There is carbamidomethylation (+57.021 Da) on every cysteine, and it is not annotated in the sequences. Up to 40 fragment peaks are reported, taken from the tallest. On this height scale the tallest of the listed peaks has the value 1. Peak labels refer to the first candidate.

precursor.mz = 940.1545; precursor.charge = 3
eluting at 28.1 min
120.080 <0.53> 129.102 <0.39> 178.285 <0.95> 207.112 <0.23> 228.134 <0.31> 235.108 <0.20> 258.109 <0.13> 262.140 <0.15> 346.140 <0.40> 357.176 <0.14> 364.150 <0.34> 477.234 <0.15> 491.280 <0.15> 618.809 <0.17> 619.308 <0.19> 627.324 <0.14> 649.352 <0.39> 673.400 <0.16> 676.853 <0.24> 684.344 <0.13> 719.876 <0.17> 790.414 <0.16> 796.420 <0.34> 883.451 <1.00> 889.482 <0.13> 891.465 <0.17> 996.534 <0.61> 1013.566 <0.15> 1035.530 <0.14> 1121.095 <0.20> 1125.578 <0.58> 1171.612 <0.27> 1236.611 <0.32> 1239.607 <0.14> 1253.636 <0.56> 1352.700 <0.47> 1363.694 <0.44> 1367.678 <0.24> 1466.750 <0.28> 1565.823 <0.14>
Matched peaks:
883.451 → y8
996.534 → y9
1125.578 → y10
1253.636 → y11
120.080 → immonium F
1352.700 → y12
346.140 → b3-H2O
129.102 → y1-H2O
649.352 → y6
364.150 → b3
796.420 → y7
1236.611 → y11-NH3
228.134 → int. VQ
1466.750 → b14
1171.612 → y22^2
676.853 → y12^2
1367.678 → b13
207.112 → a2
235.108 → b2
1121.095 → y21^2
619.308 → y11-NH3^2 iso1
618.809 → y11-NH3^2
790.414 → y15^2
262.140 → y2
477.234 → b4
491.280 → y4
627.324 → y11^2
1035.530 → b9
357.176 → int. VQE
1565.823 → b15
258.109 → int. QE
684.344 → b13^2
Proposed peptide: FSELTSEKLGFAGVVQEISFGTTKDK - 0.99
Formula: C127H200N30O42
Calculated monoisotopic mass: 2817.4436 Da
Precursor error: -0.7 ppm
Matched intensity: 81%
Bond coverage: 16 of 25
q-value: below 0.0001
Precursor neutral mass: 2817.442 Da
Order taken from the database: F1-S2, S6-L9, G10-F11, A12-G13, G21-T22, T23-K24, D25-K26

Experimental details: The sample was sourced from Mus musculus. Recorded for this sample: material: chromatoid body from testis; genotype: Smg6 germ-cell conditional knockout (Ngn3-Cre); extract: DDX4 immunoprecipitation (chromatoid body isolation). The enzyme used for digestion was trypsin. Tandem mass spectra were obtained on LTQ Orbitrap Elite by means of HCD fragmentation.